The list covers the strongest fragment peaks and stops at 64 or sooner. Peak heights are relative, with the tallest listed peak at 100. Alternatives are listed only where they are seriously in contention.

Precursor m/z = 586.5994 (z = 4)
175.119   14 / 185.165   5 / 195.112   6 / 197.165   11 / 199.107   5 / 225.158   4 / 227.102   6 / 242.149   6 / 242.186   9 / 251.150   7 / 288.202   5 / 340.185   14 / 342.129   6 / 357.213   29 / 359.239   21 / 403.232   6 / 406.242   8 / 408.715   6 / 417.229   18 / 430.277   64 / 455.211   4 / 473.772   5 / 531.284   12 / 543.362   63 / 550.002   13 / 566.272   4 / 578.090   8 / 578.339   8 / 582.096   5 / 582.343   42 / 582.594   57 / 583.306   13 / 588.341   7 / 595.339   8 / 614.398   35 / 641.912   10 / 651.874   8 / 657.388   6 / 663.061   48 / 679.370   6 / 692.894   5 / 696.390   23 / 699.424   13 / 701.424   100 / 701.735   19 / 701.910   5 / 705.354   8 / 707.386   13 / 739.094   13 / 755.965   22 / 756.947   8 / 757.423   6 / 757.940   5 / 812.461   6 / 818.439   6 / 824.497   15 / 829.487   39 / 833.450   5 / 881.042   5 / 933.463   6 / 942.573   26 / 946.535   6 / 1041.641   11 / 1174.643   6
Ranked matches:
* KLDPELHLDIKVLQSALAAIR (confidence 0.99)
Mods: none
Chemical formula: C106H183N29O30
Calculated mass: 2342.3686 Da
Matched intensity: 86%
Bond coverage: 19 of 20
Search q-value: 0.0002
Source protein: Interleukin enhancer-binding factor 2 (ILF2, Q12905)
Protein positions: 186-206
Peak labels: 701.424 is y(7), 430.277 is y(4), 543.362 is y(5), 582.594 is parent-NH3^4 iso1, 663.061 is y(18)^3, 582.343 is parent-NH3^4, 829.487 is y(8), 614.398 is y(6), 357.213 is b(3), 942.573 is y(9), 696.390 is b(6), 755.965 is y(14)^2, 359.239 is y(3), 417.229 is b(7)^2, 824.497 is y(15)^2, 175.119 is y(1), 340.185 is b(3)-NH3, 739.094 is y(20)^3, 550.002 is y(15)^3, 699.424 is y(13)^2, 583.306 is b(5), 531.284 is b(9)^2, 1041.641 is y(10), 641.912 is y(12)^2, 242.186 is b(2), 651.874 is b(11)^2, 406.242 is y(8)-H2O^2, 705.354 is internal PELHLD, 251.150 is internal LH, 227.102 is internal PE, 342.129 is internal DPE, 1174.643 is b(10), 242.149 is internal LQ, 812.461 is y(8)-NH3, 946.535 is b(8), 408.715 is b(7)-NH3^2, 679.370 is b(6)-NH3, 833.450 is b(7), 473.772 is b(8)^2, 582.096 is parent-H2O^4, 199.107 is internal PE-CO, 288.202 is y(2), 692.894 is b(12)-NH3^2, 881.042 is y(16)^2, 455.211 is internal LDPE, 225.158 is b(2)-NH3

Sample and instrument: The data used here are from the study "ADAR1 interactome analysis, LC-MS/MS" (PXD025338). Sample: Homo sapiens. Recorded for this sample: strain: HEK-293T; material: cells. Protein digestion was performed with trypsin. The spectra come from Q Exactive, and fragmentation was by HCD.